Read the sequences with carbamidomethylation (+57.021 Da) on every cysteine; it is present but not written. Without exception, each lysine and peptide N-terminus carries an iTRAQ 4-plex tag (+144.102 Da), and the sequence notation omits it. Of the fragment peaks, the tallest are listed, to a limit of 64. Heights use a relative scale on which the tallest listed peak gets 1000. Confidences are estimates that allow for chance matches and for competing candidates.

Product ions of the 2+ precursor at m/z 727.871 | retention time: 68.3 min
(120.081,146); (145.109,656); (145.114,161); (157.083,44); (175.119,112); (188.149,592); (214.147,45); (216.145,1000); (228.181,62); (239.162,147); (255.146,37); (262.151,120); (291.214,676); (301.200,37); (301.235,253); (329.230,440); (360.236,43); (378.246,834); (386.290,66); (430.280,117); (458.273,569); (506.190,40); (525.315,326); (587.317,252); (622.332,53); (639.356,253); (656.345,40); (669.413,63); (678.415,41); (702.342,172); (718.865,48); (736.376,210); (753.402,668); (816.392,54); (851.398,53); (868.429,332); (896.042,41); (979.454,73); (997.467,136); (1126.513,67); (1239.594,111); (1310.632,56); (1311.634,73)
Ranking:
  AIEEN(+0.98)NNFSK - probable
Elemental formula: C57[13C]6H99N15[15N]2O22; Calculated mass: 1453.7293 Da; Intensity explained: 87%; Bond coverage: 9 of 9; Order not shown by the fragments: none
Labelled peaks:
ion	m/z
immonium F	120.081
intact tag	145.109
a1	188.149
b1	216.145
y1	291.214
a2	301.235
b2	329.230
y2-18	360.236
y2	378.246
a3	430.280
b3	458.273
y3	525.315
b4	587.317
y4-17	622.332
y4	639.356
b5	702.342
precursor-18(2+)	718.865
y5-17	736.376
y5	753.402
b6	816.392
y6-17	851.398
y6	868.429
y7-18	979.454
y7	997.467
y8	1126.513
y9	1239.594

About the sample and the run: The sample was taken from Mus musculus. Enzyme used for proteolysis: trypsin. MS instrument: Q Exactive.